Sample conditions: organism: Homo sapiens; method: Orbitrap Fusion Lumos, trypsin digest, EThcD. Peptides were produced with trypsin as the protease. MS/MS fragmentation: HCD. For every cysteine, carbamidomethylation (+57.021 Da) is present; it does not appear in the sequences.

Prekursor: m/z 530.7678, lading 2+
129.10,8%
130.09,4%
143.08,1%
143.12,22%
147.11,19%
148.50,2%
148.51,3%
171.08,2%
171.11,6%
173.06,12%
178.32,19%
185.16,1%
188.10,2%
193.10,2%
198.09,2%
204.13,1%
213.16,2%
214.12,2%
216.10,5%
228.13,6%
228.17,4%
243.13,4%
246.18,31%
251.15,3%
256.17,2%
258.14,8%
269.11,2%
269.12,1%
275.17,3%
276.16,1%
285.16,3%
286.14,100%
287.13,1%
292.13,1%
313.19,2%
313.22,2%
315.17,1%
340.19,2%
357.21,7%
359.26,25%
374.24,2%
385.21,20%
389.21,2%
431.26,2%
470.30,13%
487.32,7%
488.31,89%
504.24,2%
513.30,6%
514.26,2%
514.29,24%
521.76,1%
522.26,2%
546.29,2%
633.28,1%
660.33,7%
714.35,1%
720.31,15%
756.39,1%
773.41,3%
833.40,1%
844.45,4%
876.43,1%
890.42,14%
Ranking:
  GIGISEDNQK (confidence 0.99)
Modifications: none
Chemical formula: C43H73N13O18
Calculated mass: 1059.5197 Da
Precursor error: +1.3 ppm
Backbone bonds with an ion: 8 of 9
Measured neutral mass: 1059.521 Da
Residues the ladder does not order: G1-I2
Fragment ions:
y1-H2O 129.10
y1-NH3 130.09
a2 143.12
y1 147.11
b2 171.11
b3 228.13
y2-NH3 258.14
y2 275.17
y3 389.21
y4 504.24
precursor-H2O 2+ 521.76
y5 633.28
y6 720.31
y7 833.40
y8 890.42
Likely co-fragmented peptide: NTAINDGGIGK, 2+, precursor 530.28. Ions: y2 204.13, b2 216.10, b3 287.13, y4 374.24, y5 431.26, y6 546.29, y7 660.33, y8 773.41, y9 844.45